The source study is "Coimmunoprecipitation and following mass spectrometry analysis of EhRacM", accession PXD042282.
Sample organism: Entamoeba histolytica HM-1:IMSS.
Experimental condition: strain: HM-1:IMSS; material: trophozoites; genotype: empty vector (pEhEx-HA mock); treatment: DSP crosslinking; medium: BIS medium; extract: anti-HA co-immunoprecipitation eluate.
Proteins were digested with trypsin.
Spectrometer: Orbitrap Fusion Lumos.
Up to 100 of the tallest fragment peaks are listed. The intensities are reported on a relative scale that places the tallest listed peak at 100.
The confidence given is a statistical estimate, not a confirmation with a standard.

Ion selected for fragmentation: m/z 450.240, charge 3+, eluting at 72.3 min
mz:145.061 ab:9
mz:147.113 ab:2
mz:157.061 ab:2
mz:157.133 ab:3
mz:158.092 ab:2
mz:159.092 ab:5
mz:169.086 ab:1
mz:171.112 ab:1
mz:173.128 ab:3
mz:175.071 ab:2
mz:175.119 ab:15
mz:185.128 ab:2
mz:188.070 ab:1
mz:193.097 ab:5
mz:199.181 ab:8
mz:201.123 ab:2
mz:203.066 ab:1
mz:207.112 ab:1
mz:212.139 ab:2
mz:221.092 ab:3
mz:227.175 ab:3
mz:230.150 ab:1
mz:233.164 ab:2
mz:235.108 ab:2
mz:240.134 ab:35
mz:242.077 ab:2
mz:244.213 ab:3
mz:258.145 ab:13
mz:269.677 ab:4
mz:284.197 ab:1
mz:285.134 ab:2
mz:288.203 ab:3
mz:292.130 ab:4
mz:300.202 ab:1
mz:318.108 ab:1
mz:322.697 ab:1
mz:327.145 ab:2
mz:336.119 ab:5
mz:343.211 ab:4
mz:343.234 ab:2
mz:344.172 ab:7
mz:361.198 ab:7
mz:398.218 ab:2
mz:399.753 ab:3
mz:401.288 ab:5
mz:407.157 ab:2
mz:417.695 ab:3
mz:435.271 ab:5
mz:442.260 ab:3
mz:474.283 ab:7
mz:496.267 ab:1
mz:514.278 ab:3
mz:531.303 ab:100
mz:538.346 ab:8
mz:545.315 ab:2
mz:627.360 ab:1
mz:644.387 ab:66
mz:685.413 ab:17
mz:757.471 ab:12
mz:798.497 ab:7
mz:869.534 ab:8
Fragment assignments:
175.119 → y1
288.203 → y2
401.288 → y3
538.346 → y4
269.677 → y4(2+)
685.413 → y5
343.211 → y5(2+)
798.497 → y6
399.753 → y6(2+)
869.534 → y7
435.271 → y7(2+)
545.315 → y9(2+)
145.061 → b2
158.092 → y1-NH3
242.077 → b3-H2O
292.130 → int(GYA)
336.119 → int(DGY)
398.218 → int(IFH)
407.157 → int(DGYA)
Putative IDs:
* GSDGYAIFHLLR, probability 0.99
PTMs: none
Elemental formula: C62H93N17O17
Cleavages seen: 9 of 11
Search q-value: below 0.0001
Protein: Papain family cysteine protease domain containing protein (EHI_050800, C4LTV0)
Residues: 452-463
Measured neutral mass: 1347.698 Da